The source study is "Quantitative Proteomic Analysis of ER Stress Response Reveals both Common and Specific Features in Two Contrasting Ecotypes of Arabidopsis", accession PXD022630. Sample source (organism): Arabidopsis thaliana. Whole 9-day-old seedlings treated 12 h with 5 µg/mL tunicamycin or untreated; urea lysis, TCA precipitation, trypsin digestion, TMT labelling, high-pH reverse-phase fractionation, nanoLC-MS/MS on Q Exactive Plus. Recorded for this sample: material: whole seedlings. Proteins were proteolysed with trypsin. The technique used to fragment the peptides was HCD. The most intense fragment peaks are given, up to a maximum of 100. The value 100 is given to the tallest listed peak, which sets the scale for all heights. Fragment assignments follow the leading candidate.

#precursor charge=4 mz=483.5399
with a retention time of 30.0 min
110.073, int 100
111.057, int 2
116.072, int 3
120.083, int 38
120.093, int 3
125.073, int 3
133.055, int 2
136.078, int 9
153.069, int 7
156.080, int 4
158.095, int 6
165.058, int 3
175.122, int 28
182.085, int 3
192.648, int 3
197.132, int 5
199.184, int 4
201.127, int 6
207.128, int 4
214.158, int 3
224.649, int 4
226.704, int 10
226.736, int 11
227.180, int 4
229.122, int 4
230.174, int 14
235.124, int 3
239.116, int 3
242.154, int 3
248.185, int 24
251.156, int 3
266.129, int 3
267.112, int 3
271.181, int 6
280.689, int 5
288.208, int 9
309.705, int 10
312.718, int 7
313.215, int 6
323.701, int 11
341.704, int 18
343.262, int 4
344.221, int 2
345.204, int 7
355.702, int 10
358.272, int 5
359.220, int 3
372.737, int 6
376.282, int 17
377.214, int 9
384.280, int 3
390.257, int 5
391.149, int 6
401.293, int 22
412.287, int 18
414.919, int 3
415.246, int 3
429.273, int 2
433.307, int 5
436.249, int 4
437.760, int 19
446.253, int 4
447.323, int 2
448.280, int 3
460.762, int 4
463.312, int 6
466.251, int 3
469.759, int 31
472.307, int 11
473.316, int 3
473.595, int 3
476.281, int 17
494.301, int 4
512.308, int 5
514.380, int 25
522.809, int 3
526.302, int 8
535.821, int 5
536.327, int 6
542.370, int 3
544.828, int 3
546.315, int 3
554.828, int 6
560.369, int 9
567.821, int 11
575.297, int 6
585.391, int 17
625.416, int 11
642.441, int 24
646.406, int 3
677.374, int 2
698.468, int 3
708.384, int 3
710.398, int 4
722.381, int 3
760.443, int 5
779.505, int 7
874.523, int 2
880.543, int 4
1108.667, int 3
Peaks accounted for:
ion	m/z
y1	175.122
y2	288.208
y3	401.293
y4	514.380
y5	642.441
y6	779.505
y6(2+)	390.257
y7	880.543
y9	1108.667
b1	377.214
b2	476.281
b4	710.398
b4(2+)	355.702
b6(2+)	469.759
b7(2+)	526.302
y1-NH3	158.095
y2-NH3	271.181
y5-NH3	625.416
b2-CH4SO	412.287
b4-CH4SO	646.406
b6-CH4SO	874.523
b8-H2O(2+)	567.821
internal VP	197.132
internal IL-CO	199.184
internal LD-CO	201.127
internal PH-CO	207.128
internal QI-CO	214.158
internal IL	227.180
internal LD	229.122
internal PH	235.124
internal TH	239.116
internal QI	242.154
internal HL	251.156
internal HQ	266.129
internal PHLDLT	677.374
H immonium	110.073
cleaved tag	230.174
Peptide: [TMT6plex]-M[Oxidation]VPHLDLTHQILLR 99%
Molecular formula: C84[13C]4H148N23[15N]O22S | Precursor mass error: +14.5 ppm | Matched intensity: 52% | Bonds covered: 12 of 13 | Measured neutral mass: 1930.130 Da | Order not shown by the fragments: P3-H4